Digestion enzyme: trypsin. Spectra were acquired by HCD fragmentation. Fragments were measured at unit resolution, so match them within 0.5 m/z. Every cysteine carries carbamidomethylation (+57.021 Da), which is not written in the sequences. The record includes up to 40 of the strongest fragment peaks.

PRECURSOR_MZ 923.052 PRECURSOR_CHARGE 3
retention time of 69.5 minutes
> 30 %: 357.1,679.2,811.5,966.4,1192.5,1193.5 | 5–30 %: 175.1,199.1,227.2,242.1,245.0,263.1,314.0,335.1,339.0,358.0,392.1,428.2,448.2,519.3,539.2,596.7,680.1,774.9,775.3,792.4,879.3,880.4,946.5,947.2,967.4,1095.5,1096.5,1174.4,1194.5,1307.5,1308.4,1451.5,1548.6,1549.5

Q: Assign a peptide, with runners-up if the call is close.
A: FDEFFSQSCAPGSDPESSLCALCR (prob. 99%)

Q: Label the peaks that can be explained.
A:
y1 175.1
b2-H2O 245.0
b2 263.1
y2 335.1
b3 392.1
y3 448.2
y4 519.3
b4 539.2
y10 2+ 596.7
y5 679.2
y5 isotope 680.1
y14 2+ 774.9
y6 792.4
y7 879.3
y7 isotope 880.4
y8 966.4
y8 isotope 967.4
y9 1095.5
y9 isotope 1096.5
y10-H2O 1174.4
y10 1192.5
y10 isotope 1193.5
y11 1307.5
y11 isotope 1308.4
y13 1451.5
y14 1548.6
y14 isotope 1549.5

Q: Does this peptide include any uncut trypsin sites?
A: None were missed.

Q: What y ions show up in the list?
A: y1, y2, y3, y4, y5, y6, y7, y8, y9, y10, y11, y13 and y14.

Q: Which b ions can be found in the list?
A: b2, b3 and b4.

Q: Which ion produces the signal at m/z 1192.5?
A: At m/z 1192.5 the ion is y10, which denotes the last 10 residues (PESSLCALCR), charge 1+.